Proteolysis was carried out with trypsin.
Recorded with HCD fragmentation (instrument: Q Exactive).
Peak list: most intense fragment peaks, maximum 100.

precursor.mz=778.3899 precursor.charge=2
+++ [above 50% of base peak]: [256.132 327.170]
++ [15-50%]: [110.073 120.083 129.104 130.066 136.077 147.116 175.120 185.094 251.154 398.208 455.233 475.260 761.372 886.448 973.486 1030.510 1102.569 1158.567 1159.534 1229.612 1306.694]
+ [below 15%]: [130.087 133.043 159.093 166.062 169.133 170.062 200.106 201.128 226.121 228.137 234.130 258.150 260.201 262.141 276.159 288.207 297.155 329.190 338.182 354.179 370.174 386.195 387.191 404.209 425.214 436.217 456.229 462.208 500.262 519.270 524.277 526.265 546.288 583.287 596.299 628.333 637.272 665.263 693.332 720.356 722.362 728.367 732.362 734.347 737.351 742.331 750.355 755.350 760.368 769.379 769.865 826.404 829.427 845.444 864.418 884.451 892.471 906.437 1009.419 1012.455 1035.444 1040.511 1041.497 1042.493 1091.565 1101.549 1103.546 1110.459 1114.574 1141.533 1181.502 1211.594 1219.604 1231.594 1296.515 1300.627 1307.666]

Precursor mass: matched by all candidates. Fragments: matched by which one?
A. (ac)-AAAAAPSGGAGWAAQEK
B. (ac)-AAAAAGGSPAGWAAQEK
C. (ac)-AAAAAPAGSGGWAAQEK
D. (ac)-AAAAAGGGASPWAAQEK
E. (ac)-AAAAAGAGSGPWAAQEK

E: (ac)-AAAAAGAGSGPWAAQEK. The matched b and y ions number 13 for A, 15 for B, 13 for C, 16 for D and 21 for E.

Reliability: confident
Fragment assignments: 129.104 -> y1-H2O, 130.087 -> y1-NH3, 147.116 -> y1, 159.093 -> immonium W, 185.094 -> b2, 200.106 -> int AQ, 228.137 -> a3, 256.132 -> b3, 258.150 -> y2-H2O, 276.159 -> y2, 327.170 -> b4, 387.191 -> y3-NH3, 398.208 -> b5, 404.209 -> y3, 455.233 -> b6, 475.260 -> y4, 526.265 -> b7, 546.288 -> y5, 583.287 -> b8, 732.362 -> y6, 769.379 -> precursor-H2O^2+, 769.865 -> precursor-NH3^2+, 829.427 -> y7, 886.448 -> y8, 973.486 -> y9, 1030.510 -> y10, 1101.549 -> y11, 1141.533 -> y12-NH3, 1158.567 -> y12, 1211.594 -> y13-H2O, 1229.612 -> y13, 1300.627 -> y14